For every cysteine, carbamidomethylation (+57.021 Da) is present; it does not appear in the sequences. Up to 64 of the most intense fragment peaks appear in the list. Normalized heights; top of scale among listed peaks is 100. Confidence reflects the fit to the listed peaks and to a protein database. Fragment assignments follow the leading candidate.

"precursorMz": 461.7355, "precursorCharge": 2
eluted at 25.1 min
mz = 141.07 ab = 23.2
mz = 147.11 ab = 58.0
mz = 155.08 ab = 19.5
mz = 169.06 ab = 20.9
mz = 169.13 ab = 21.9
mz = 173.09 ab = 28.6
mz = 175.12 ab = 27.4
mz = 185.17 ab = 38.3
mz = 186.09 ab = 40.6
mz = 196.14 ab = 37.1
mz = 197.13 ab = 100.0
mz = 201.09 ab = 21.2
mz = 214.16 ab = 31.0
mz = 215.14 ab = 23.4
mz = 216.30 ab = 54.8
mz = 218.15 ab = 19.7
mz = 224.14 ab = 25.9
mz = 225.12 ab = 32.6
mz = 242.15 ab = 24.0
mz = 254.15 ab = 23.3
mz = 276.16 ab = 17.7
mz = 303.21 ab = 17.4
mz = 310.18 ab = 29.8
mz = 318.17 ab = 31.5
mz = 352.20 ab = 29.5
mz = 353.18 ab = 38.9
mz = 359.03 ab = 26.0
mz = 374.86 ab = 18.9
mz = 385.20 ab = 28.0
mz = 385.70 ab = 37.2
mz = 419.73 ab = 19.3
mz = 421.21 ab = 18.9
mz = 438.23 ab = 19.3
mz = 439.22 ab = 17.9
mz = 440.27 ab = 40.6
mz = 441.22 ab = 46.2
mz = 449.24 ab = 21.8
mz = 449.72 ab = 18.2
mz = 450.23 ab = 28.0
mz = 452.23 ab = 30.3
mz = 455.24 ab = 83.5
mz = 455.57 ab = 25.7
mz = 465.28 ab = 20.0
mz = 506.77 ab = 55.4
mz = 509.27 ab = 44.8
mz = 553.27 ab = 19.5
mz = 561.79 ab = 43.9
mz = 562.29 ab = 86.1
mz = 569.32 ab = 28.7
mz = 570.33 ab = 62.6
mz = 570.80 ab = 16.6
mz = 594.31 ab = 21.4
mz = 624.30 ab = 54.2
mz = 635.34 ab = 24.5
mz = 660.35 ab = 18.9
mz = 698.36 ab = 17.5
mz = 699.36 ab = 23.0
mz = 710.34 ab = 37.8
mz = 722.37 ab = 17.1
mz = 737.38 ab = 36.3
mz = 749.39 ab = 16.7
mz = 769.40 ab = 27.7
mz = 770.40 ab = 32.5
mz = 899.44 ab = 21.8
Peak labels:
147.11,y1
169.06,b2-NH3
186.09,b2
218.15,y2
421.21,y4-NH3
438.23,y4
509.27,y5
624.30,y6
737.38,y7
Peptide: ANLDAGYAK (99%)
Modifications: none
Calculated monoisotopic mass: 921.4556 Da
Error: +0.9 ppm
Share of listed intensity explained: 15%
Organism: Bos taurus
Probably mixed in: QLQLEAEEHRK, 3+, precursor 460.91. Ions: b2 242.15, y2 303.21, y3 440.27, y4 569.32, y5 698.36, y6 769.40

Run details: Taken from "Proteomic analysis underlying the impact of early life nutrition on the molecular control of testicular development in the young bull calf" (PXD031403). In terms of species, the sample is from Bos taurus. Sample conditions: material: testes parenchyma. The digesting enzyme was trypsin. Note that the data were acquired on Q Exactive with HCD fragmentation.